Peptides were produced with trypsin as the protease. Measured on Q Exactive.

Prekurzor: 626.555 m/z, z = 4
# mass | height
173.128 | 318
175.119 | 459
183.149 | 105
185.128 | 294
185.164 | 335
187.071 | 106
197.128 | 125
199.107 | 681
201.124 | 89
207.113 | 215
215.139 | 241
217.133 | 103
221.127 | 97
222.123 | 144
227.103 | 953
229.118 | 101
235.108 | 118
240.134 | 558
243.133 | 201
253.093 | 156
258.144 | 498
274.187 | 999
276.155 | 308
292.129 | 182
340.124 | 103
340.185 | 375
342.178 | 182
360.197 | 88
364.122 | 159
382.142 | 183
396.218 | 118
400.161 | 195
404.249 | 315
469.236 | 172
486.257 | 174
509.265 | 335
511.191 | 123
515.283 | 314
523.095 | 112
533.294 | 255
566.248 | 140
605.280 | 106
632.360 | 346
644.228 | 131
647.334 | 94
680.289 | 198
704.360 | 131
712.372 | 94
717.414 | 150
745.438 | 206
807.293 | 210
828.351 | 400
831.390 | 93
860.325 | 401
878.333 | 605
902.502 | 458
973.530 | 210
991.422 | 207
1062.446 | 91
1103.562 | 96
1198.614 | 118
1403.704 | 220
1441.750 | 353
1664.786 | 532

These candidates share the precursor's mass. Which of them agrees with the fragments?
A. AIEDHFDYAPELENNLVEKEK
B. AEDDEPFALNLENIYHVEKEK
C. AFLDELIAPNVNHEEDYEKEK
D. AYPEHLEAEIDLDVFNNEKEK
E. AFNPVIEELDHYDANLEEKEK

Select A (AIEDHFDYAPELENNLVEKEK). The counts of b and y ions that match are 11 for A, 4 for B, 3 for C, 5 for D and 3 for E.

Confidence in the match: confident
Fragment matches: 185.13 b2 | 258.14 y2-H2O | 276.16 y2 | 340.19 int PEL | 342.18 int NNL | 400.16 int DHF | 404.25 y3 | 486.26 int VEKE | 515.28 y4-H2O | 533.29 y4 | 632.36 y5 | 712.37 y12-H2O^2 | 745.44 y6 | 828.35 b7 | 973.53 y8 | 991.42 b8 | 1062.45 b9 | 1441.75 y12